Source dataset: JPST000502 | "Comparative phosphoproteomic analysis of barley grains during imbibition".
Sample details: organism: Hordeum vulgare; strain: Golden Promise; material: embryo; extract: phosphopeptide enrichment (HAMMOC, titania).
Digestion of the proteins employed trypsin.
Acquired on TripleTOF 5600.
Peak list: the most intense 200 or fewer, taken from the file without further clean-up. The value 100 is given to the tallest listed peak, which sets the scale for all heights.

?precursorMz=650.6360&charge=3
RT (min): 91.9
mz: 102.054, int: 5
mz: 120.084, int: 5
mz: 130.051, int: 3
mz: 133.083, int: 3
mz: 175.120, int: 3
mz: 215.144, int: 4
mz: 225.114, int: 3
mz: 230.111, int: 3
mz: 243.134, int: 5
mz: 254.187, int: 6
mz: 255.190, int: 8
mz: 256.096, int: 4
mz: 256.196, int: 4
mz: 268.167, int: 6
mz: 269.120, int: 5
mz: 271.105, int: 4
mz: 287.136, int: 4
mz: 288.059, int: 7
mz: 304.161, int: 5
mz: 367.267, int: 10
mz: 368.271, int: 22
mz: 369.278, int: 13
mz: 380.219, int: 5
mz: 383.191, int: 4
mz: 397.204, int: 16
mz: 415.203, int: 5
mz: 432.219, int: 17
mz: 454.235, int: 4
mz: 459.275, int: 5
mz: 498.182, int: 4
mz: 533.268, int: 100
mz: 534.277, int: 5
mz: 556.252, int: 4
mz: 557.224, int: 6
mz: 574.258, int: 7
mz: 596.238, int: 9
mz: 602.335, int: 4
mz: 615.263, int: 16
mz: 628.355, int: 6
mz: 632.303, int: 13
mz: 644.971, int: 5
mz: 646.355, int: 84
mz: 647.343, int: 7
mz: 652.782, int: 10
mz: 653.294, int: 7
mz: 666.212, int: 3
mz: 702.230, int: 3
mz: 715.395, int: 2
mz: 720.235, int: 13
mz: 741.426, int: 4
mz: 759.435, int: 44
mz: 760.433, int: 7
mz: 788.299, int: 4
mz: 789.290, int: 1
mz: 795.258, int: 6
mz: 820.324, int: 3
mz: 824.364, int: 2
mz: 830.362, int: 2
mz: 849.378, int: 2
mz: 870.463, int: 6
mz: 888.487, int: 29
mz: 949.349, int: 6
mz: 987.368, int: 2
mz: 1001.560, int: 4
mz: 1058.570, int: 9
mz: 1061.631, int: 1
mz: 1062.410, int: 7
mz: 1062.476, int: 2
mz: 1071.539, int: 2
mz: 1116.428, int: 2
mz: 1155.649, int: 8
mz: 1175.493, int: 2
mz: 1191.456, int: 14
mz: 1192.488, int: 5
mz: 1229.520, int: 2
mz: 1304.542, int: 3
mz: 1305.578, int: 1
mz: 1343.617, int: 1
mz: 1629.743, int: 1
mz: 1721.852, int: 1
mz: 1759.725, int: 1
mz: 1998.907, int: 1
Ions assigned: 175.120 y1 +R; 304.161 y2 +E; 432.219 y3 +Q; 533.268 y4 +T; 646.355 y5 +L; 759.435 y6 +L; 380.219 y6++; 888.487 y7 +E; 1001.560 y8 +L; 1058.570 y9 +G; 1155.649 y10 +P; 795.258 b5; 949.349 b7 +PG; 1062.410 b8 +L; 1191.456 b9 +E; 1304.542 b10 +L; 287.136 y2-NH3; 741.426 y6-H2O; 870.463 y7-H2O; 644.971 prec-NH3+++; 230.111 internal TQ; 243.134 internal LE; 268.167 internal PGL; 397.204 internal PGLE; 102.054 imm E; 760.433 y6 isotope
Interpretation: DAC(+305.07)LSPGLELLTQER [very likely, 85%]
Share of listed intensity explained: 59%
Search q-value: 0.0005
Neutral mass: 1948.886 Da
Stretches of unproven order: D1-S5